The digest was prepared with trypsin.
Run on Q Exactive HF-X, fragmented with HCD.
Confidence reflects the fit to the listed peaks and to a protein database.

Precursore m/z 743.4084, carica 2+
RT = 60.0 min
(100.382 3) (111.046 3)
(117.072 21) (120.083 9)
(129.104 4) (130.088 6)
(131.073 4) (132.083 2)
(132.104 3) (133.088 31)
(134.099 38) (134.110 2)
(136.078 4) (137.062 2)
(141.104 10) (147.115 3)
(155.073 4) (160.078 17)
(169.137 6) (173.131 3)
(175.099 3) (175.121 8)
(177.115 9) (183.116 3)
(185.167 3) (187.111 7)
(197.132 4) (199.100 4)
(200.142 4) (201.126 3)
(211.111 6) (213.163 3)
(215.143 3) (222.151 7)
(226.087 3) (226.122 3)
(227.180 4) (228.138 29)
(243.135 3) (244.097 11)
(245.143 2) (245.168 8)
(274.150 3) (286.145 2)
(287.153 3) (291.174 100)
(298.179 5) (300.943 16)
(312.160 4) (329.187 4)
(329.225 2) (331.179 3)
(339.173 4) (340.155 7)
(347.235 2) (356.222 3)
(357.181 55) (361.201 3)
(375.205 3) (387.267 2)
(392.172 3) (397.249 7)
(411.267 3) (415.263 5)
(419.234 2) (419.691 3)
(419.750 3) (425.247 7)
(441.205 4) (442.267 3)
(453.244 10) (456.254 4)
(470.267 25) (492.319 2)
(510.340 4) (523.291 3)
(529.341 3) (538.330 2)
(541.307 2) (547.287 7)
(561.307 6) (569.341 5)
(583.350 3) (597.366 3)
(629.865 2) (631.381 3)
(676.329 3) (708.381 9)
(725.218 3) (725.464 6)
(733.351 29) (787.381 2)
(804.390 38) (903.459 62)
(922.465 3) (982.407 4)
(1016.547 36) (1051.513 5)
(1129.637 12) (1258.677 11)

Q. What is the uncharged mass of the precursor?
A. The calculation (m/z − 1.00728) × 2 returns 1484.802 Da.

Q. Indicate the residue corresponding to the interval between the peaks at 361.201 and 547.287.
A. Observed 186.086, residue mass 186.079, matched to tryptophan (W).

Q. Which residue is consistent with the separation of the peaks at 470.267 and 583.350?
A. Peak-to-peak difference 113.083; matches leucine or isoleucine (L/I), residue mass 113.084.

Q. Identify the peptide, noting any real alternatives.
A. INELIVAGEWWR
Estimated confidence: 99%
Alternative assignments: none found

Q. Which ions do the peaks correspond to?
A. y1 (175.121); y2 (361.201); y3 (547.287); y4 (676.329); y5 (733.351); y6 (804.390); y7 (903.459); y8 (1016.547); y9 (1129.637); y10 (1258.677); b2 (228.138); b3 (357.181); b4 (470.267); b5 (583.350); b2-17 (211.111); b3-18 (339.173); b3-17 (340.155); b4-17 (453.244); a2 (200.142); a3 (329.187); int. ELI (356.222)

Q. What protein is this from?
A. Peptidase S54 rhomboid domain-containing protein (CNY62_01805, A0A1D2LBJ5, Brochothrix thermosphacta), residues 216 to 227.

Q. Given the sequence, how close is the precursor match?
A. From the calculated m/z, 743.3961, an error of +16.6 ppm follows.

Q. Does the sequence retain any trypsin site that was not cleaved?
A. None were missed.